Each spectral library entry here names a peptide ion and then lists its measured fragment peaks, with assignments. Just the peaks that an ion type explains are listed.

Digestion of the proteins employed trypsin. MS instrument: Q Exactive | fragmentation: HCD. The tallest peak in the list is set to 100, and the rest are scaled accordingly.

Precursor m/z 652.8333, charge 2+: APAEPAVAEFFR
102.055 15 E immonium
120.081 100 F immonium
141.102 20 a2
143.117 14 AV-28 internal
169.096 36 b2
171.112 9 AV internal
175.118 15 y1
240.133 20 b3
298.139 22 PAE internal
341.180 14 a4
369.174 32 b4
469.252 10 y3
617.315 13 y11^2+
669.334 10 y5
936.489 75 y8
1065.528 9 y9
1136.567 14 y10
Estimated probability: 99%

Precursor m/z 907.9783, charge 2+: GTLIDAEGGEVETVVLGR
175.118 7 y1
232.139 23 y2
254.149 65 b3-18
272.159 31 b3
300.155 4 IDA internal
342.201 7 LID internal
345.223 26 y3
357.247 10 a4
385.243 11 b4
444.291 27 y4
482.258 7 b5-18
500.270 6 b5
553.295 8 b6-18
571.308 6 b6
644.405 14 y6
682.337 8 b7-18
700.348 7 b7
773.448 24 y7
872.517 25 y8
943.433 4 b10
1001.560 11 y9
1058.580 30 y10
1115.600 100 y11
1226.631 5 y12-18
1244.642 51 y12
1315.678 37 y13
1412.699 4 y14-18
1430.705 72 y14
1543.790 10 y15
Estimated probability: 99%

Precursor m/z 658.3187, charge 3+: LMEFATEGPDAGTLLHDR
175.118 46 y1
217.136 100 a2
245.131 48 b2
249.122 16 EF-28 internal
261.089 18 ME internal
277.117 13 EF internal
290.144 17 y2
374.173 28 b3
427.203 39 y3
540.288 28 y4
547.781 28 y10^2+
576.291 74 y11^2+
631.808 17 y12-18^2+
640.814 19 y12^2+
653.374 20 y5
691.338 38 y13^2+
726.854 33 y14^2+
754.422 16 y6
800.387 28 y15^2+
811.439 48 y7
855.906 14 y16-18^2+
864.909 23 y16^2+
882.477 29 y8
1094.553 35 y10
1151.576 52 y11
1280.620 14 y12
Estimated probability: 99%